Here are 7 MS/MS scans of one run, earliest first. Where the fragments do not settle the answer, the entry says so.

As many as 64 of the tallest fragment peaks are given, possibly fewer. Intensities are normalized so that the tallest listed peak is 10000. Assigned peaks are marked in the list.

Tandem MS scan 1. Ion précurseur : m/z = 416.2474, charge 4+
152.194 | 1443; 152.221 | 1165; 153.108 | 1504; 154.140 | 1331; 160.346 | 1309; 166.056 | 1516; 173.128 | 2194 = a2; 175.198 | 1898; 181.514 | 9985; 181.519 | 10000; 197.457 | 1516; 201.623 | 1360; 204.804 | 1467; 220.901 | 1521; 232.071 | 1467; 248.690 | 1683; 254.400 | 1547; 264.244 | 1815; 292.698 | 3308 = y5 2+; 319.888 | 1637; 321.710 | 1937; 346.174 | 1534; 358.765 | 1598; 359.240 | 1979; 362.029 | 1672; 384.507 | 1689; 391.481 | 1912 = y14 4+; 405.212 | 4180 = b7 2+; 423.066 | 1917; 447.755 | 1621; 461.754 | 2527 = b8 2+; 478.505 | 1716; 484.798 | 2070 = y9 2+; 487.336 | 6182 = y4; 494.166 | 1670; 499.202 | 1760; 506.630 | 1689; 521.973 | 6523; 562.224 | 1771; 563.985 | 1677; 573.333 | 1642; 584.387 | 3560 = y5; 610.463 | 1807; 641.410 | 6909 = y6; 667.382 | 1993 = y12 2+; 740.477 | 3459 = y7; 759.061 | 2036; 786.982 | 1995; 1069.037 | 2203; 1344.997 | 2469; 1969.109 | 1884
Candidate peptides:
1. VTKEVHDLVGPAIRK	very strong
Modifications: none
Cleavages seen: 8 of 14
Species: Chlamydomonas reinhardtii

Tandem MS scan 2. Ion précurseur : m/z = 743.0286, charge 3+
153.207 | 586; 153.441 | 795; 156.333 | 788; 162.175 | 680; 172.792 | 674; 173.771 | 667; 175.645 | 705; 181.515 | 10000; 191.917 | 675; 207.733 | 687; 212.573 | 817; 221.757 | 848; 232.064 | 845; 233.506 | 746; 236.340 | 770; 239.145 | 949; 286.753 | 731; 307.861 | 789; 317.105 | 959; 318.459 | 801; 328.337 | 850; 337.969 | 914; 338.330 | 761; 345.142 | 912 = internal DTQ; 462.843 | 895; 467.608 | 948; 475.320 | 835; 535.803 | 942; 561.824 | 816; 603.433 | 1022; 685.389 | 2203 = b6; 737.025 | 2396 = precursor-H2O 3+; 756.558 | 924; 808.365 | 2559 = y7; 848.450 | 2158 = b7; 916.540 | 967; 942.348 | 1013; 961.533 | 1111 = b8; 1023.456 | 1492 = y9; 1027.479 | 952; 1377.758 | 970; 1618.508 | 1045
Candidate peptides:
1. LKDTQVYIENSQAM[Oxidation]EGWAK	strong
Modifications: oxidation on M14
Cleavages seen: 5 of 18
Species: Chlamydomonas reinhardtii

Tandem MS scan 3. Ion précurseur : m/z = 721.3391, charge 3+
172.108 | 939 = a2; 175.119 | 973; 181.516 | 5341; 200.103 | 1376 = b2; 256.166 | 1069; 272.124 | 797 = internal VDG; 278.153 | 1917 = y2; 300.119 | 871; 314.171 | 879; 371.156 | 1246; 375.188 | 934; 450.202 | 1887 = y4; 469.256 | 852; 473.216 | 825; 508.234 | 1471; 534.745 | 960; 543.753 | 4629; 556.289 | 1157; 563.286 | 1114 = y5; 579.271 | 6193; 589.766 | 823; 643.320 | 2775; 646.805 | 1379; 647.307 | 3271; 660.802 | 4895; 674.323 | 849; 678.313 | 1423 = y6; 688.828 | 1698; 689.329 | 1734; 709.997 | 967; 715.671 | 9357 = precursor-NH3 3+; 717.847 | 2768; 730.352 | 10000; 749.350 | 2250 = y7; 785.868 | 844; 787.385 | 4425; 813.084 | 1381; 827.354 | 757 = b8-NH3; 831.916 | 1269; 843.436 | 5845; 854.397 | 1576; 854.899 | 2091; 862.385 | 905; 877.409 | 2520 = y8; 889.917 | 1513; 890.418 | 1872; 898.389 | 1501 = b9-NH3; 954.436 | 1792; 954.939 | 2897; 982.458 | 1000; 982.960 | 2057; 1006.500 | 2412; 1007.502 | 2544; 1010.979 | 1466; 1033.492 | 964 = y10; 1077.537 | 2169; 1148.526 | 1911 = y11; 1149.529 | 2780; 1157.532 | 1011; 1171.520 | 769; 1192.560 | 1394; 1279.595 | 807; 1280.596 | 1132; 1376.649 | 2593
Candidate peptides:
1. QAADDTKNAVDGVQADLGDMK	strong
Modifications: none
Cleavages seen: 9 of 20
Species: Chlamydomonas reinhardtii

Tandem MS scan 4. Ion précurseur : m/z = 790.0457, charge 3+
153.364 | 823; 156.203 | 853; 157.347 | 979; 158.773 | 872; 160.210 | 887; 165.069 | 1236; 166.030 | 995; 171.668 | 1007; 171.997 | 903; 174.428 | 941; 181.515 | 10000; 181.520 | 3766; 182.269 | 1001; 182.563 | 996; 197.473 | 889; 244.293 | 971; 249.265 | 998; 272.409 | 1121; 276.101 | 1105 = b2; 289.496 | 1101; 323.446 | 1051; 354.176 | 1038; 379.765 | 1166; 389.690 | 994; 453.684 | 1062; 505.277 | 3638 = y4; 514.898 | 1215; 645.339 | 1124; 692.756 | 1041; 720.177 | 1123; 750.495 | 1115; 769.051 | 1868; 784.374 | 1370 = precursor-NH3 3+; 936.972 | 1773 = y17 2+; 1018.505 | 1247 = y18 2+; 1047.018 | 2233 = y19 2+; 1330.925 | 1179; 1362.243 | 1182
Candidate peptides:
1. M[Oxidation]QGYEVTRAPEDVGNSIPNFK	weak

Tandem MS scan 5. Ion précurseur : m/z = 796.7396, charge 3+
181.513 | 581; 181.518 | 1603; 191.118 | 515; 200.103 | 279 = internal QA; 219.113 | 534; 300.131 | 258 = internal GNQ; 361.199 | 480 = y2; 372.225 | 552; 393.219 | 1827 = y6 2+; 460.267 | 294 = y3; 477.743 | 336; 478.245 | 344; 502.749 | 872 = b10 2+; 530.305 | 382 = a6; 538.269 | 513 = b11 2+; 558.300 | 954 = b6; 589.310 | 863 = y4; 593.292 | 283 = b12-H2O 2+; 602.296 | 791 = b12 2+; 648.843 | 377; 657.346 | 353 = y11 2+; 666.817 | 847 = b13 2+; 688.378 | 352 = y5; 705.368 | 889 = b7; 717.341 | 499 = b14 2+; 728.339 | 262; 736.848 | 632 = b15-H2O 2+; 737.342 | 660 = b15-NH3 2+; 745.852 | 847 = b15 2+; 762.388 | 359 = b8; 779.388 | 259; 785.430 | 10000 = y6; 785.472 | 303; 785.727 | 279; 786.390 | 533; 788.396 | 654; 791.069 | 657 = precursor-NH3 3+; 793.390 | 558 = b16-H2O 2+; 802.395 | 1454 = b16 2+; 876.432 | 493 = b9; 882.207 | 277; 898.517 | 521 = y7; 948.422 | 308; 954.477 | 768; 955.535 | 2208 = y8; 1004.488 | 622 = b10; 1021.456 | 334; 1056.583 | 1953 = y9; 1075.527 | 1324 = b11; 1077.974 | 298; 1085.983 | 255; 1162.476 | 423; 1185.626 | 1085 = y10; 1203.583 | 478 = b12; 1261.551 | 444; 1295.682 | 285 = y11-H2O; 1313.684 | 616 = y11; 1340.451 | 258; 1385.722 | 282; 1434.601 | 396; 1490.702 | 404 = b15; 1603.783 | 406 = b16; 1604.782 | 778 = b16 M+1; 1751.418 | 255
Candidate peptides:
1. SRGTGVFGNQAQETGIPVEVWR	very strong
Modifications: none
Cleavages seen: 15 of 21
Species: Chlamydomonas reinhardtii

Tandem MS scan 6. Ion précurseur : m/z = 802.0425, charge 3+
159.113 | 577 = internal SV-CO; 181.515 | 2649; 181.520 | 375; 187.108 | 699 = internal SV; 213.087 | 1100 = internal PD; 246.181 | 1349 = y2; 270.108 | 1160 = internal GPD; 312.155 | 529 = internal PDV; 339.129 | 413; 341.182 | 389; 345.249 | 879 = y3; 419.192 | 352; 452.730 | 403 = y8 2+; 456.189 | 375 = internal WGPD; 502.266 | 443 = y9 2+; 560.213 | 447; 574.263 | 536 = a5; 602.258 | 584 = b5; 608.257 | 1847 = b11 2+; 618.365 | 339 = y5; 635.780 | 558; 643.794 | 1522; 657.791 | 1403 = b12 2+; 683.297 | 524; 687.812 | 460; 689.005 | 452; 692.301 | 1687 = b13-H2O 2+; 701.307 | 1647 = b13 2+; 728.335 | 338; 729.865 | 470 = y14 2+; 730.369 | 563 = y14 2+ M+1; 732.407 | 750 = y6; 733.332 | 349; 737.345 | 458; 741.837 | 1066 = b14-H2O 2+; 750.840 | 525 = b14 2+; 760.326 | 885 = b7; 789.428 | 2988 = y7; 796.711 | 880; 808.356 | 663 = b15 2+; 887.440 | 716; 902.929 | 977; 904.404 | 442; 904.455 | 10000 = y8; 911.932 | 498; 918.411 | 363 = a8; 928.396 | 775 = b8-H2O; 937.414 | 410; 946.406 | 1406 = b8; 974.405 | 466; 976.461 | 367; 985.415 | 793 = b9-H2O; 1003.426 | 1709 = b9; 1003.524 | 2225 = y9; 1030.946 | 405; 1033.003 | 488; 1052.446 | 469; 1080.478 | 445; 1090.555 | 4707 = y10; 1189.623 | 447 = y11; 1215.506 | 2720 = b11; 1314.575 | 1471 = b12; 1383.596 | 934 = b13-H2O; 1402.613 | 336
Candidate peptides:
1. YDSVHGTWGPDVSVDGNC[Carbamidomethyl]IVVK	very strong
Modifications: carbamidomethylation on C18
Cleavages seen: 13 of 21
Species: Chlamydomonas reinhardtii

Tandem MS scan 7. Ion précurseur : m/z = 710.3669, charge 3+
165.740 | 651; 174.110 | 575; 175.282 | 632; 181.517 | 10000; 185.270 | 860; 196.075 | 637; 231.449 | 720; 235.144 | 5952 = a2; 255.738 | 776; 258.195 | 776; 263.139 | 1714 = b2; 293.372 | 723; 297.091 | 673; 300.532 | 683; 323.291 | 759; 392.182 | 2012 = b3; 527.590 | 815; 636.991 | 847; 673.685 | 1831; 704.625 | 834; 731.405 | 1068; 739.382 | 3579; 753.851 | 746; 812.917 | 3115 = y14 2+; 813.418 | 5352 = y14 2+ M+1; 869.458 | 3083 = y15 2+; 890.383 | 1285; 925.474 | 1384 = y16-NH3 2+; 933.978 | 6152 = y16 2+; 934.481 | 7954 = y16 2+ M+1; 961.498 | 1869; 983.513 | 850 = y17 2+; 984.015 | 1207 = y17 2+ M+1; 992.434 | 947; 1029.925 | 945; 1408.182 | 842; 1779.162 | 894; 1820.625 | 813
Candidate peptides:
1. YVEIFPATRGDLDKFMAR	strong
Modifications: none
Cleavages seen: 4 of 17
Species: Chlamydomonas reinhardtii

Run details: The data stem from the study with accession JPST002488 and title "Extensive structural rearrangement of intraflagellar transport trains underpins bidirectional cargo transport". Origin (species): Chlamydomonas reinhardtii. Sample conditions: strain: CC-4422 (dhc1b-3, mt+); genotype: dhc1b-3 temperature-sensitive dynein-2 heavy chain mutant; material: cilia; treatment: 34 °C for 10 hours, in situ DSSO cross-linking; medium: Tris-acetate-phosphate (TAP); extract: DSSO cross-linked peptides, size exclusion chromatography fraction; fraction: SEC C4. Proteins were cut into peptides with trypsin. Note that the instrument was Orbitrap Eclipse.